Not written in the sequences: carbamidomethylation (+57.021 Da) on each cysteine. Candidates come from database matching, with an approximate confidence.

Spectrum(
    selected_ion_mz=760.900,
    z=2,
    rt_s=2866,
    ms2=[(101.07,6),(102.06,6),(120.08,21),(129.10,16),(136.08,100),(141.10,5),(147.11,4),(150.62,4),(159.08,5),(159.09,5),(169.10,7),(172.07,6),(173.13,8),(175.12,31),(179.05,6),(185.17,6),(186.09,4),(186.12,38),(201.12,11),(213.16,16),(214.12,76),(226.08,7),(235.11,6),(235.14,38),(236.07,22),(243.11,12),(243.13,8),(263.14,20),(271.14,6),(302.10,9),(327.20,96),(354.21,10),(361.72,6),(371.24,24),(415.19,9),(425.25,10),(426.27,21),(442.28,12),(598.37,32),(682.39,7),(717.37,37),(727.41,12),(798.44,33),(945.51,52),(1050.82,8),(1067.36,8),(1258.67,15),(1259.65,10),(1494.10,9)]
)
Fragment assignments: {"101.07": "Q immonium", "102.06": "E immonium", "120.08": "F immonium", "136.08": "Y immonium", "141.10": "AP-CO internal", "169.10": "AP internal", "175.12": "y(1)", "186.09": "AN internal", "235.11": "YA internal", "235.14": "a(2)", "243.11": "NQ internal", "263.14": "b(2)", "354.21": "y(3)-NH3", "371.24": "y(3)", "425.25": "y(4)-NH3", "442.28": "y(4)", "598.37": "y(6)", "727.41": "y(7)", "798.44": "y(8)", "945.51": "y(9)", "1258.67": "y(12)"}
Candidate peptides:
  VYANQFAEGVAPVR (0.99)
Modified residues: none
Backbone bonds with an ion: 8 of 13
From protein: Large ribosomal subunit protein uL3 (rplC, A0AA87NT12)
Precursor neutral mass: 1519.785 Da
Order taken from the database: V1-Y2, A3-Q5, G9-V10, P12-V13

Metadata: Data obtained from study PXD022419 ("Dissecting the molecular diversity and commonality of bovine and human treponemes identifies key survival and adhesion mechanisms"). Experimental condition: organism: Treponema sp. T19; material: cell pellet. The peptides result from digestion with trypsin. The experiment used Q Exactive as its mass spectrometer.